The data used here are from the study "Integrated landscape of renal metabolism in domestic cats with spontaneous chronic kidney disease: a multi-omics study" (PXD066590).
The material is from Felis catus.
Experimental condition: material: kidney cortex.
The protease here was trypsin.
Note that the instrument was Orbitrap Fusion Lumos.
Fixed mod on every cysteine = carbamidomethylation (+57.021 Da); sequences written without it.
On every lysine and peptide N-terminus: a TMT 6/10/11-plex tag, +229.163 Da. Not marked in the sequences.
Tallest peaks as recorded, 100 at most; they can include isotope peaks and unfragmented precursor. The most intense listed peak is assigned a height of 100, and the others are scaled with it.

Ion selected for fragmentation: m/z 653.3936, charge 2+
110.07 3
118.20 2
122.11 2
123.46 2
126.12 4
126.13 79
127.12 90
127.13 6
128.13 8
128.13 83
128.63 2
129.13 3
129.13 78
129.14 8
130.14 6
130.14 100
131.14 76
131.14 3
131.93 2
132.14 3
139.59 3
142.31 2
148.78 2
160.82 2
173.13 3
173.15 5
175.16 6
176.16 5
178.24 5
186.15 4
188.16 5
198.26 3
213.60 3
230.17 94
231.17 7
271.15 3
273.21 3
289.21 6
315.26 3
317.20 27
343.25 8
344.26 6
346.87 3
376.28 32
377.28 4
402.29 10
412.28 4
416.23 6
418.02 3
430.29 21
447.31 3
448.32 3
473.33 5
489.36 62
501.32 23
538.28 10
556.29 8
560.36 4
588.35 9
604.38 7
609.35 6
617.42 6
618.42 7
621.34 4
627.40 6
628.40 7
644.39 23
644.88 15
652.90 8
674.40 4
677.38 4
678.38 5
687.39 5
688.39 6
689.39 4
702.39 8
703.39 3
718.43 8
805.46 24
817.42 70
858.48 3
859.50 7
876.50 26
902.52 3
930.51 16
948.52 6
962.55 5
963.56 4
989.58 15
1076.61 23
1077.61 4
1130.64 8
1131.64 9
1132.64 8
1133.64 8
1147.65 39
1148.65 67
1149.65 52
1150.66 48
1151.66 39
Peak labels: 126.12 (reporter); 126.13 (reporter); 127.12 (reporter); 127.13 (reporter); 128.13 (reporter); 128.13 (reporter); 129.13 (reporter); 129.13 (reporter); 129.14 (reporter); 130.14 (reporter); 130.14 (reporter); 131.14 (reporter); 131.14 (reporter); 132.14 (reporter 13C); 230.17 (tag ion); 231.17 (tag ion 13C); 289.21 (a1); 317.20 (b1); 376.28 (y1); 377.28 (y1 13C); 402.29 (a2); 412.28 (b2-H2O); 430.29 (b2); 473.33 (a3); 489.36 (y2); 501.32 (b3); 560.36 (a4); 588.35 (b4); 604.38 (y3); 644.39 (precursor-H2O++); 644.88 (precursor-NH3++); 674.40 (a5); 702.39 (b5); 718.43 (y4); 805.46 (y5); 817.42 (b6); 858.48 (y6-H2O); 876.50 (y6); 902.52 (a7); 930.51 (b7); 989.58 (y7)
Putative peptide: SLASNDLK
Match probability: 99%
Not ruled out: none in contention
Theoretical neutral mass: 1304.7706 Da; Precursor mass error: +1.6 ppm; Share of listed intensity explained: 68%; Backbone bonds with an ion: 7 of 7; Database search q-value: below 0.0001; Taxon: Felis catus; Precursor neutral mass: 1304.773 Da